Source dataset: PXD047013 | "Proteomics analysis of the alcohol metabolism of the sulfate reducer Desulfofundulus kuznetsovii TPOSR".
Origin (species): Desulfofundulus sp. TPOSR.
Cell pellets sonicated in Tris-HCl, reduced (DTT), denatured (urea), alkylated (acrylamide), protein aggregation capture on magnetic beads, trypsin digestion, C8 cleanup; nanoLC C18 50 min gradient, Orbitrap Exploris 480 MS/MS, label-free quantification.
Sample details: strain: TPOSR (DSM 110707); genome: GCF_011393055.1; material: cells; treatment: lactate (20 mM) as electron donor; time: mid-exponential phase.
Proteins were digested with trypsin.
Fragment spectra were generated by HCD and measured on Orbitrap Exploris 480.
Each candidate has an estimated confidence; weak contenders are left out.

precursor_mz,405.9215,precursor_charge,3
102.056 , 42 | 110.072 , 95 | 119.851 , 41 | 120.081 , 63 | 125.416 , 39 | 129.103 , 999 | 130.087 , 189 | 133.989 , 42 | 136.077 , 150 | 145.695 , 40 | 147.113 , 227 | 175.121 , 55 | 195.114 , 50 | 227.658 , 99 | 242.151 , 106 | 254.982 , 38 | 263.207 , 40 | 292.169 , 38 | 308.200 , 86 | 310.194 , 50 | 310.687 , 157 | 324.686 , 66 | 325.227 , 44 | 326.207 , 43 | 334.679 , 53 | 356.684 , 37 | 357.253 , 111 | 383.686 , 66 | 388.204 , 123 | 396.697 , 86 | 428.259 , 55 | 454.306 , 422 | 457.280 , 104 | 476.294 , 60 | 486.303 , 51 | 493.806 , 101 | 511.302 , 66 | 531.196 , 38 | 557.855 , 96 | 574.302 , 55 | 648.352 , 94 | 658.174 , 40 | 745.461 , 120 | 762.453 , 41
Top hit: TKLQYKPPIK
Assignment confidence: confident, 99%
Other candidates: nothing close
Modifications: none
Share of listed intensity explained: 59%
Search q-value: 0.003
Order not shown by the fragments: L3-Q4, Y5-K6, P8-I9
Identified fragments: {"129.103": "y1-H2O", "130.087": "y1-NH3", "136.077": "Y immonium", "147.113": "y1", "227.658": "y4 2+", "308.200": "PPI internal", "325.227": "b3-H2O", "326.207": "b3-NH3", "357.253": "y3", "454.306": "y4", "493.806": "y8 2+", "557.855": "y9 2+", "745.461": "y6", "762.453": "b6"}